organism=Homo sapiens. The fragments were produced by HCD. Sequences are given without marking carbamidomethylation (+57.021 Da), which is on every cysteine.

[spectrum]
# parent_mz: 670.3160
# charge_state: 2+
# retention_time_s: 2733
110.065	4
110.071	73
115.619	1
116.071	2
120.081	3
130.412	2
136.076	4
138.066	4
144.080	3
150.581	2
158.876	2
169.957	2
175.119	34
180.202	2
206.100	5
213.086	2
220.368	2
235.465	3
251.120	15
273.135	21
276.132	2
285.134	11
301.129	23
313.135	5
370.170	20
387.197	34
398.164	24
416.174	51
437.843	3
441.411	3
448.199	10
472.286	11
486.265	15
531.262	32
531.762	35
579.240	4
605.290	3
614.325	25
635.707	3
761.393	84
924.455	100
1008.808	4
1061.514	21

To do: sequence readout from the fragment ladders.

The 2+ precursor ion, m/z 670.3160, has neutral mass 1338.617 Da.

y series from the C-terminal end, starting value H2O + H+ (19.018):
y1 175.119: +156.101 = R
y3 387.197: +212.078 = tentatively D + P, order unknown
y4 486.265: +99.068 = V
y5 614.325: +128.060 = Q
y6 761.393: +147.068 = F
y7 924.455: +163.062 = Y
y8 1061.514: +137.059 = H
Intact peptide (MH+) less the final y ion: 278.11 = tentatively F + M, order unknown

b ions read from the N-terminal end; the starting point is a proton (1.007):
b ion 416.174: +415.167 = residues not identified by this step
b ion 579.240: +163.066 = Y

The steps fix [278.11 Da]HYFQV[212.078 Da]R, where a mass stands for residues that they leave open.

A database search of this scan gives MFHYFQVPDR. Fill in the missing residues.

MF accounts for the 278.11 gap (calc. 278.109).
PD accounts for the 212.078 gap (calc. 212.080).
Calculated mass 1338.618 Da; observed 1338.617 Da.

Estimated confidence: confident, 99%
Fragment matches: {"y7": 924.455, "y6": 761.393, "imm(H)": 110.071, "b3": 416.174, "y8^2+ M+1": 531.762, "y1": 175.119, "y3": 387.197, "y8^2+": 531.262, "y5": 614.325, "b3-H2O": 398.164, "HY internal": 301.129, "y8": 1061.514, "HY-CO internal": 273.135, "y3-NH3": 370.170, "a2": 251.120, "y4": 486.265, "FH internal": 285.134, "FHY internal": 448.199, "imm(Y)": 136.076, "b4": 579.240, "imm(F)": 120.081, "FQ internal": 276.132, "PD internal": 213.086}